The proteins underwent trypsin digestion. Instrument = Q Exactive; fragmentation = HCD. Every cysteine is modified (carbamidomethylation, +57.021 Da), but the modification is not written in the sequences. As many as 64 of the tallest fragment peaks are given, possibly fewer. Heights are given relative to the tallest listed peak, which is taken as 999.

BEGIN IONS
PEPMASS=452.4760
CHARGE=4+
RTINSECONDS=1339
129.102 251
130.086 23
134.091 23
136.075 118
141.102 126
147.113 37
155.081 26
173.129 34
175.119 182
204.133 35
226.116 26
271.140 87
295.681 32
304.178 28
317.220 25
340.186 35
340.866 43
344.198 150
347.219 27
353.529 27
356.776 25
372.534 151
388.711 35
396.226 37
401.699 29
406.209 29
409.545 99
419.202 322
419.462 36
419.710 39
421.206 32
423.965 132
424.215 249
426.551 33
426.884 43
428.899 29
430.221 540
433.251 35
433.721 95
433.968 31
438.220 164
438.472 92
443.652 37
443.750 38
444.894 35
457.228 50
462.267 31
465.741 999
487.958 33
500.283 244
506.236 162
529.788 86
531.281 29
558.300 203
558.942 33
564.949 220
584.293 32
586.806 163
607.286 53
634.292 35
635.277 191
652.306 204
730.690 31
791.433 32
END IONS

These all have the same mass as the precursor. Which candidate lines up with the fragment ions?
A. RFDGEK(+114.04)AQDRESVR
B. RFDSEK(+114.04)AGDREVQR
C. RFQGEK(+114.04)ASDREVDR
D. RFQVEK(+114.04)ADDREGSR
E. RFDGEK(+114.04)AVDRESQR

RFDSEK(+114.04)AGDREVQR, listed as B.

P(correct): 0.99
Interpreted peaks: 175.119 (y1); 304.178 (b2); 344.198 (y5++); 419.202 (b3); 430.221 (y7++); 457.228 (y8-NH3++); 465.741 (y8++); 506.236 (b4); 531.281 (y4); 586.806 (y9++); 607.286 (a5); 635.277 (b5)